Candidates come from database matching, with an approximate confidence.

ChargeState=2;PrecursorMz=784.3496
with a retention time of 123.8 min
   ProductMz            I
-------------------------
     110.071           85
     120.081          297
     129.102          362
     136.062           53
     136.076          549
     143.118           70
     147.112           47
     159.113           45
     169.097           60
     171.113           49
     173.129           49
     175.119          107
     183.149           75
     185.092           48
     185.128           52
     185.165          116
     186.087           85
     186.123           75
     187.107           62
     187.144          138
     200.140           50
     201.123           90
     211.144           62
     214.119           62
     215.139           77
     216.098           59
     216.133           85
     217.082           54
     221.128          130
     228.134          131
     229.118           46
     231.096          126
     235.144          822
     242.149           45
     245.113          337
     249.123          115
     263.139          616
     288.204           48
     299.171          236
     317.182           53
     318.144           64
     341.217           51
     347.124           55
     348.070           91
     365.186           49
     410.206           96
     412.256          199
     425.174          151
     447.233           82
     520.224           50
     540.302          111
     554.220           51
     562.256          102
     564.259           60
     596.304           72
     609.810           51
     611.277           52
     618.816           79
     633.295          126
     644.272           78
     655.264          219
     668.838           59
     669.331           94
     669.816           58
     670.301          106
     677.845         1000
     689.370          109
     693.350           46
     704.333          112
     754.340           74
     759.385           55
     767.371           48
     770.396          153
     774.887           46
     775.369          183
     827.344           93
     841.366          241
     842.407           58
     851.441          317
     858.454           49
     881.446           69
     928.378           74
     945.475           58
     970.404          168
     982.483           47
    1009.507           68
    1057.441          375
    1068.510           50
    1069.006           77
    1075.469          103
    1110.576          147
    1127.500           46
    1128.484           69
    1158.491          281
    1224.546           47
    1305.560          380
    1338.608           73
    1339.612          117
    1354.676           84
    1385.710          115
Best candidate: YVFTSESVTEGHPD (confidence 0.99)
Elemental formula: C69H98N16O26; Monoisotopic mass: 1566.6838 Da; Precursor error: +0.5 ppm; Matched intensity: 36%; Neutral mass: 1566.685 Da; Stretches of unproven order: Y1-V2, G11-H12, P13-D14
Peaks accounted for: 110.071 (imm. H), 120.081 (imm. F), 136.076 (imm. Y), 231.096 (y2), 235.144 (a2), 263.139 (b2), 410.206 (b3), 425.174 (y4), 520.224 (y10-H2O++), 554.220 (y5), 644.272 (y12-H2O++), 655.264 (y6), 754.340 (y7), 841.366 (y8), 970.404 (y9), 1057.441 (y10), 1158.491 (y11), 1305.560 (y12)

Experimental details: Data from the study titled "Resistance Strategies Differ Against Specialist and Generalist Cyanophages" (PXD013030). Recorded for this sample: organism: Synechococcus; treatment: cyanophage infection. The peptides come from proteins digested with trypsin. Mass spectrometer: Q Exactive. Fragmentation method: HCD.